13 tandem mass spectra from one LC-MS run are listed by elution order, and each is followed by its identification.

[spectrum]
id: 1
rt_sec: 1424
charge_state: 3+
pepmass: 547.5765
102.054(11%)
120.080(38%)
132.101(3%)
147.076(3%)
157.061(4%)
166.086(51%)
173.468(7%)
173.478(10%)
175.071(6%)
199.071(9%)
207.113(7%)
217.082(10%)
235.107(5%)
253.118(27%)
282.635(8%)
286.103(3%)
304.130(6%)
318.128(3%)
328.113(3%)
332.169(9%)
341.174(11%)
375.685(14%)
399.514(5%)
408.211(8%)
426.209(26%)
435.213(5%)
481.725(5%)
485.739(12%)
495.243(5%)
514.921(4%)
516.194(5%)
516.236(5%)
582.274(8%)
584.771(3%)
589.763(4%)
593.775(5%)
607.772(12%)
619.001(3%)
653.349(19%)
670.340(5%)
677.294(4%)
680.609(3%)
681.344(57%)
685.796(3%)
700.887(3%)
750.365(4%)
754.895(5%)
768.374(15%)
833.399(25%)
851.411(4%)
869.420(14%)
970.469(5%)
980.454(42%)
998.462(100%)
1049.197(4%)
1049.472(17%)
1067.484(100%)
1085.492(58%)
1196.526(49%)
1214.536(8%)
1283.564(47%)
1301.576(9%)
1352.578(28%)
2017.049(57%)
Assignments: 102.054 (Imm-E); 120.080 (Imm-F); 147.076 (internal SS-CO); 157.061 (internal SS-H2O); 166.086 (y1+); 175.071 (internal SS); 199.071 (internal ES-H2O); 217.082 (internal ES); 235.107 (y2-H2O+); 253.118 (y2+); 282.635 (b6-H2O++); 318.128 (internal STE); 332.169 (b7-H2O++); 341.174 (b7++); 375.685 (b8-H2O++); 408.211 (b4+); 426.209 (b9-H2O++); 435.213 (b9++); 495.243 (b5+); 582.274 (b6+); 607.772 (b12++); 653.349 (a7+); 681.344 (b7+); 685.796 (y13++); 750.365 (b8-H2O+); 768.374 (b8+); 851.411 (b9-H2O+); 869.420 (b9+); 970.469 (a10+); 980.454 (b10-H2O+); 998.462 (b10+); 1067.484 (b11-H2O+); 1085.492 (b11+); 1196.526 (b12-H2O+); 1214.536 (b12+); 1283.564 (b13-H2O+); 1301.576 (b13+)
Proposed sequence: RGGHSSVSTESESSSF (near certain)
Theoretical neutral mass: 1639.7074 Da | Bonds covered: 13 of 15 | Taxon: Homo sapiens

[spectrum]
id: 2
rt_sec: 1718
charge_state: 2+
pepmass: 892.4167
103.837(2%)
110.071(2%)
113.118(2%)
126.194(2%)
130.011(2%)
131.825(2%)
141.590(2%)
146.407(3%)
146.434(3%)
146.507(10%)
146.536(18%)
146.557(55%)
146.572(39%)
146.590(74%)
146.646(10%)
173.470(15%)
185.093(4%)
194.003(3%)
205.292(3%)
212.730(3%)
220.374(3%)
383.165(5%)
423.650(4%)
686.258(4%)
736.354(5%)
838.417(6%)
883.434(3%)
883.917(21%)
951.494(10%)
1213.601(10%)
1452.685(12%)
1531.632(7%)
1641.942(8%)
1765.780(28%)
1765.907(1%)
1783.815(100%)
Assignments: 110.071 (Imm-H); 185.093 (b2+); 383.165 (y4-H2O+); 686.258 (b6+); 838.417 (y8+); 883.917 (parent-NH3++); 951.494 (y9+); 1213.601 (y11+); 1452.685 (b13-H2O+); 1783.815 (parent+)
Proposed sequence: SPEEQDFLTKHASHTG (very likely)
Theoretical neutral mass: 1782.8173 Da | Bonds covered: 5 of 15 | Taxon: Homo sapiens

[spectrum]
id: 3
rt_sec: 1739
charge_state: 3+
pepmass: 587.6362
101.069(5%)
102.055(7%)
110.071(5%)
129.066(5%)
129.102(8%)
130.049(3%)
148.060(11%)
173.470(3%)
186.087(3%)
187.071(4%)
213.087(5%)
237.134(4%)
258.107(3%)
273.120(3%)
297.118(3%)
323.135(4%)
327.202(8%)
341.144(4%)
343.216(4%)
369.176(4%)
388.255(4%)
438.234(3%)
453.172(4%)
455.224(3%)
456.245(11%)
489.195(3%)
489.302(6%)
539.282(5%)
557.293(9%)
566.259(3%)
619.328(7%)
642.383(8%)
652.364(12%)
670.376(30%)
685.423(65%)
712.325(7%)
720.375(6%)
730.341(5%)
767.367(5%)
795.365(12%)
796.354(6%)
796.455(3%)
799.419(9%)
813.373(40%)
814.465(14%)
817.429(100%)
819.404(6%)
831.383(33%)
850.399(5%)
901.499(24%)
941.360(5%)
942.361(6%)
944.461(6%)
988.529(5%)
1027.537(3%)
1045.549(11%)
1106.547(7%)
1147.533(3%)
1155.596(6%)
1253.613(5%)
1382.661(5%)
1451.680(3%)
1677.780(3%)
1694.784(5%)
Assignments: 101.069 (Imm-Q); 102.055 (a1+); 130.049 (y1-H2O+); 148.060 (y1+); 213.087 (b2-H2O+); 258.107 (internal QE); 327.202 (internal PTK); 341.144 (b3-H2O+); 456.245 (internal PTKE); 557.293 (internal PTKET); 619.328 (y5+); 670.376 (internal PTKETI); 712.325 (b6-H2O+); 720.375 (y6+); 730.341 (b6+); 799.419 (y7-H2O+); 813.373 (b7-H2O+); 817.429 (y7+); 831.383 (b7+); 944.461 (b8+)
Proposed sequence: ETQEKNTLPTKETIE (very likely)
Theoretical neutral mass: 1759.8840 Da | Bonds covered: 6 of 14 | Taxon: Homo sapiens

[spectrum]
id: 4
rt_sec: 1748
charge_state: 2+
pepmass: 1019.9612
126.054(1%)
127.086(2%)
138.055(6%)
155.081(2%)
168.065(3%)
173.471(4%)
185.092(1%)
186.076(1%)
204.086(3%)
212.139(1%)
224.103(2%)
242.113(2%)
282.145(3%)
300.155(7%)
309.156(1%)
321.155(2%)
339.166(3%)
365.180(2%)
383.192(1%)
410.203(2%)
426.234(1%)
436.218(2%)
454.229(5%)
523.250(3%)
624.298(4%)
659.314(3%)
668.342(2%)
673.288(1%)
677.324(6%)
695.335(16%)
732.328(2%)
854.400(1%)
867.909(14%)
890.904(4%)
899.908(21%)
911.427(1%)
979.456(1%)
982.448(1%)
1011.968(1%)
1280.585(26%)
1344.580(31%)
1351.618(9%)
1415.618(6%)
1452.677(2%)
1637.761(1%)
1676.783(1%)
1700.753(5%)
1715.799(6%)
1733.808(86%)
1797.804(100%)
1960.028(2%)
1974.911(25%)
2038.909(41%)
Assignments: 127.086 (a2+); 155.081 (b2+); 185.092 (y2-H2O+); 224.103 (b3-H2O+); 242.113 (b3+); 282.145 (y3-H2O+); 300.155 (y3+); 321.155 (b4-H2O+); 339.166 (b4+); 383.192 (y4-CH4SO+); 436.218 (b5+); 454.229 (internal PPSTA); 523.250 (b6+); 624.298 (b7+); 677.324 (b8-H2O+); 695.335 (b8+); 732.328 (y6+); 854.400 (y8-CH4SO+); 982.448 (y21-H2O++); 1280.585 (y14-CH4SO+); 1344.580 (y14+); 1351.618 (y15-CH4SO+); 1415.618 (y15+); 1452.677 (y16-CH4SO+); 1700.753 (y18+); 1733.808 (y19-CH4SO+); 1797.804 (y19+); 2038.909 (parent+)
Proposed sequence: GPSPPSTAPGGSGAGEERM(ox)PPS (very likely)
Theoretical neutral mass: 2037.9062 Da | Bonds covered: 9 of 21 | Taxon: Homo sapiens

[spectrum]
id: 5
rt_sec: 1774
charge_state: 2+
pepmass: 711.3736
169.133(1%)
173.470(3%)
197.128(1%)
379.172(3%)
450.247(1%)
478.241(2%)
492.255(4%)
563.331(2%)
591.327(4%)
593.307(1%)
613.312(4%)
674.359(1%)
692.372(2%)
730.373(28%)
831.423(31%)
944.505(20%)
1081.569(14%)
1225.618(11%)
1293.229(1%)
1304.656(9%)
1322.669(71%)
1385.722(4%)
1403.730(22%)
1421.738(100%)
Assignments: 169.133 (a2+); 197.128 (b2+); 379.172 (internal PGSH); 450.247 (a5+); 478.241 (b5+); 492.255 (internal PGSHL); 563.331 (a6+); 591.327 (b6+); 593.307 (internal PGSHLT); 613.312 (y11++); 674.359 (b7-H2O+); 692.372 (b7+); 730.373 (y6+); 831.423 (y7+); 944.505 (y8+); 1081.569 (y9+); 1225.618 (y11+); 1304.656 (y12-H2O+); 1322.669 (y12+); 1421.738 (parent+)
Proposed sequence: VPGSHLTPIERES (near certain)
Theoretical neutral mass: 1420.7310 Da | Bonds covered: 6 of 12 | Taxon: Homo sapiens

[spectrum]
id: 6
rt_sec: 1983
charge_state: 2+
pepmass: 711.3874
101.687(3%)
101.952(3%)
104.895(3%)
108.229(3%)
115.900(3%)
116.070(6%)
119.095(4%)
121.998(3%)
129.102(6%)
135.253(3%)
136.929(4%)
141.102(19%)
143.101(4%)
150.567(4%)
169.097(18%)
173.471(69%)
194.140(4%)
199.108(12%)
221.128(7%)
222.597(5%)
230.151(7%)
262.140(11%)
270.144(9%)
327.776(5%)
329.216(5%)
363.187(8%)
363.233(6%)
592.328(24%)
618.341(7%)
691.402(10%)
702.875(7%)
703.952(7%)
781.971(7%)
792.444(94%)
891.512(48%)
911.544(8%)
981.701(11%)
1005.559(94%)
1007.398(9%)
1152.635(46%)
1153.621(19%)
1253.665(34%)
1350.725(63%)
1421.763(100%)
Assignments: 129.102 (y1-H2O+); 141.102 (a2+); 169.097 (b2+); 199.108 (internal PT); 230.151 (internal TK); 262.140 (y2+); 270.144 (b3+); 329.216 (internal VTK); 363.187 (y3+); 592.328 (y5+); 618.341 (y11-H2O++); 691.402 (y6+); 702.875 (parent-NH3++); 792.444 (y7+); 891.512 (y8+); 1005.559 (y9+); 1152.635 (y10+); 1253.665 (y11+); 1350.725 (y12+); 1421.763 (parent+)
Proposed sequence: APTFNVTVTKTDK (near certain)
Theoretical neutral mass: 1420.7562 Da | Bonds covered: 10 of 12 | Taxon: Homo sapiens

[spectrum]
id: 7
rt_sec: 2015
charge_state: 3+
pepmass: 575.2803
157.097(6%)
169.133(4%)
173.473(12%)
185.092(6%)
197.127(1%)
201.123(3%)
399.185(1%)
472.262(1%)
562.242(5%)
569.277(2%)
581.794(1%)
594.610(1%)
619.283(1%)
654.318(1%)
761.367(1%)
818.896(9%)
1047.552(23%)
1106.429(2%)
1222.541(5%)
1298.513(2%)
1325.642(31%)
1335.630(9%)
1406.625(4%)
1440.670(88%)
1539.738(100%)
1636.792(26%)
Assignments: 157.097 (a2+); 169.133 (internal PV-CO); 185.092 (b2+); 197.127 (internal PV); 399.185 (b4+); 569.277 (parent-H2O+++); 581.794 (y11++); 654.318 (y12-H2O++); 761.367 (y14-H2O++); 818.896 (y15++); 1047.552 (y10+); 1325.642 (y12+); 1406.625 (b13+); 1440.670 (y13+); 1539.738 (y14+); 1636.792 (y15+)
Proposed sequence: SPVDYDGGRTRSDIVS (very likely)
Theoretical neutral mass: 1722.8173 Da | Bonds covered: 7 of 15 | Taxon: Homo sapiens

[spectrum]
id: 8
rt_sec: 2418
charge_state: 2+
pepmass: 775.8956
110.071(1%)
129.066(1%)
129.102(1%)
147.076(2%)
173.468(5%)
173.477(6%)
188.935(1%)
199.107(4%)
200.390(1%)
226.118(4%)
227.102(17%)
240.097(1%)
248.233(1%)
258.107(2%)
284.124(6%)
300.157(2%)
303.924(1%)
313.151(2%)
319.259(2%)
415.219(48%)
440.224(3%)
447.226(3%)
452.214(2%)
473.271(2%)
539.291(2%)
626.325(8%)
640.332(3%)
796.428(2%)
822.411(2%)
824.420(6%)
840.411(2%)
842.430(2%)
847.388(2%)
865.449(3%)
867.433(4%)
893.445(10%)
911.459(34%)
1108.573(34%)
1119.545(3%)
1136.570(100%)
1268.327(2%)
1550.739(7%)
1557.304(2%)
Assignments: 199.107 (internal PT); 226.118 (internal PQ); 227.102 (internal PE); 284.124 (internal PAD); 300.157 (y3-H2O+); 313.151 (internal SPQ); 415.219 (y4+); 440.224 (b4+); 447.226 (b9-H2O++); 452.214 (internal PQPE); 539.291 (b5+); 626.325 (b6+); 640.332 (y6+); 796.428 (a8+); 824.420 (b8+); 893.445 (b9-H2O+); 911.459 (b9+); 1108.573 (a11+); 1119.545 (b11-NH3+); 1136.570 (b11+)
Proposed sequence: RPADVSPTSPQPEGL (very likely)
Theoretical neutral mass: 1549.7736 Da | Bonds covered: 6 of 14 | Taxon: Homo sapiens

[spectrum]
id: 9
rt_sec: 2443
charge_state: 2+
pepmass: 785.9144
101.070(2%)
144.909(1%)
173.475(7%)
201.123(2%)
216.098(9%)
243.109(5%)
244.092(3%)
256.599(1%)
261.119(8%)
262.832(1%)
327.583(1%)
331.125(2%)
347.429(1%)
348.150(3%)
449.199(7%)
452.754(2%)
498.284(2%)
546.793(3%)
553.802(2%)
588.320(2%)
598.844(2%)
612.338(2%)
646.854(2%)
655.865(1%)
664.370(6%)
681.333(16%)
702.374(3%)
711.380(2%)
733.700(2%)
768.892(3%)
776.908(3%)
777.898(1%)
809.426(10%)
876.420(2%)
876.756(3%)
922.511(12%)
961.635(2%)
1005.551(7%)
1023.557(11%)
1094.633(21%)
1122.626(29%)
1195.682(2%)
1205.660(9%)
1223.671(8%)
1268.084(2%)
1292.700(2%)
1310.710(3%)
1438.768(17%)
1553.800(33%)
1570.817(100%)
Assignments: 101.070 (Imm-Q); 201.123 (internal TV); 216.098 (internal SQ); 243.109 (y2-H2O+); 244.092 (y2-NH3+); 261.119 (y2+); 331.125 (y3-NH3+); 348.150 (y3+); 449.199 (y4+); 452.754 (b8-H2O++); 612.338 (b11++); 646.854 (b12-H2O++); 655.865 (b12++); 681.333 (b6+); 711.380 (b13-NH3++); 776.908 (parent-H2O++); 809.426 (b7+); 922.511 (b8+); 1005.551 (b9-H2O+); 1023.557 (b9+); 1094.633 (a10+); 1122.626 (b10+); 1195.682 (a11+); 1205.660 (b11-H2O+); 1223.671 (b11+); 1292.700 (b12-H2O+); 1310.710 (b12+); 1438.768 (b13+); 1570.817 (parent+)
Proposed sequence: (pyro)-QQGRLDKLTVTSQN (near certain)
Theoretical neutral mass: 1569.8111 Da | Bonds covered: 8 of 13 | Taxon: Homo sapiens

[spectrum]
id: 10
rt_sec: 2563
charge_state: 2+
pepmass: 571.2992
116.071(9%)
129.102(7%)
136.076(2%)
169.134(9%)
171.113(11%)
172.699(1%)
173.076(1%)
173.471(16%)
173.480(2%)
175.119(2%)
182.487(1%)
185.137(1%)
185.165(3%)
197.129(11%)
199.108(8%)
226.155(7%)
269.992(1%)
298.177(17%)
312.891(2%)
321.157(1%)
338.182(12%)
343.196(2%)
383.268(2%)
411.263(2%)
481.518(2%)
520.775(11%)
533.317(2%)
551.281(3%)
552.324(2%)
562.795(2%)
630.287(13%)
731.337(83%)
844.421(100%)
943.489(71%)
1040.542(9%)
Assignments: 136.076 (Imm-Y); 169.134 (internal PV-CO); 171.113 (a2+); 197.129 (internal PV); 199.108 (b2+); 298.177 (b3+); 383.268 (a4+); 411.263 (b4+); 731.337 (y8+); 844.421 (y9+); 943.489 (y10+); 1040.542 (y11+)
Proposed sequence: TPVLGYPSPPGG (very likely)
Theoretical neutral mass: 1140.5815 Da | Bonds covered: 4 of 11 | Taxon: Homo sapiens

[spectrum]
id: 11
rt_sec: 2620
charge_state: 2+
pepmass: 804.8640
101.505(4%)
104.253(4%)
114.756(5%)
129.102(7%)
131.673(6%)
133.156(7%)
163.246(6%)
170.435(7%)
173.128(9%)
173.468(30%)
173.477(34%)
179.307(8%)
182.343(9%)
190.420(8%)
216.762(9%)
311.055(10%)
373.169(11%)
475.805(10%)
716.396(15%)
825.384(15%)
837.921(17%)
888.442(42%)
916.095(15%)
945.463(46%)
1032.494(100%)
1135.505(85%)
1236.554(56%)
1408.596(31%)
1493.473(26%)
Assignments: 173.128 (a2+); 373.169 (b4+); 716.396 (y6+); 888.442 (y8+); 945.463 (y9+); 1032.494 (y10+); 1135.505 (y11+); 1236.554 (y12+); 1408.596 (y14+)
Proposed sequence: ISGDTCSGGDVEARLE (very likely)
Theoretical neutral mass: 1607.7097 Da | Bonds covered: 7 of 15 | Taxon: Homo sapiens

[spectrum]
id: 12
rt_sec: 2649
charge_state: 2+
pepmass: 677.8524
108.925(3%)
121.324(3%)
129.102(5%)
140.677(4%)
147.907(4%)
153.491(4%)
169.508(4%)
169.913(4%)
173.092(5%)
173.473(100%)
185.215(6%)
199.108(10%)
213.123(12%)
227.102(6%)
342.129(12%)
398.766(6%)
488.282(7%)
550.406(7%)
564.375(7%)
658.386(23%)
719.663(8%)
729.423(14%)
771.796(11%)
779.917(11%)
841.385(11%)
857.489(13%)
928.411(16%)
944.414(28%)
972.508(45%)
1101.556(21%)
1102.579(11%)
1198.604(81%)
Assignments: 129.102 (a2+); 199.108 (internal PE-CO); 227.102 (internal PE); 342.129 (internal PED); 488.282 (y4+); 658.386 (y6+); 729.423 (y7+); 857.489 (y8+); 972.508 (y9+); 1101.556 (y10+); 1198.604 (y11+)
Proposed sequence: GVPEDQAAVALER (near certain)
Theoretical neutral mass: 1353.6888 Da | Bonds covered: 7 of 12 | Taxon: Homo sapiens

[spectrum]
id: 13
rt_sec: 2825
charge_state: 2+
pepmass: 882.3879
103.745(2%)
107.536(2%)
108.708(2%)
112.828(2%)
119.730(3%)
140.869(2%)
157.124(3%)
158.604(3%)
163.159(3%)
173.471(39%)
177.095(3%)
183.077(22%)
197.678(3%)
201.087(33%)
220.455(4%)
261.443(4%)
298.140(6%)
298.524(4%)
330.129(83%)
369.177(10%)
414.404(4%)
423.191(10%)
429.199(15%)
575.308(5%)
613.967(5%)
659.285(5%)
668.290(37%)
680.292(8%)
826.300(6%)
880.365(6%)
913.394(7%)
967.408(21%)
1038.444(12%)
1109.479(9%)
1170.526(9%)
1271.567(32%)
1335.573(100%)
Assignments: 183.077 (b2-H2O+); 201.087 (b2+); 298.140 (internal PEA); 330.129 (b3+); 369.177 (internal PEAA); 423.191 (y3+); 429.199 (b4+); 659.285 (y12-H2O++); 668.290 (y12++); 680.292 (y5+); 880.365 (y7+); 967.408 (y8+); 1038.444 (y9+); 1109.479 (y10+); 1271.567 (y12-CH4SO+); 1335.573 (y12+)
Proposed sequence: (ac)-SAEVPEAASAEEQKEM(ox) (near certain)
Theoretical neutral mass: 1762.7567 Da | Bonds covered: 9 of 15 | Taxon: Homo sapiens

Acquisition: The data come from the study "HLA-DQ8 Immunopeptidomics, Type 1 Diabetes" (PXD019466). Material from Homo sapiens was analysed. Cells lysed, HLA-DQ purified with anti-DQ antibody (SPV-L3), peptides eluted with acetic acid, RP-HPLC fractionated, concatenated fractions analysed by nanoLC on Orbitrap Fusion, data-dependent acquisition. The sample: material: B lymphoblastoid cells (EBV-transformed), HLA-DQ8 immunopurified peptides; extract: anti-HLA-DQ immunoaffinity, acid elution. These peptides were analyzed without prior protease digestion. Mass spectrometer: Orbitrap Fusion.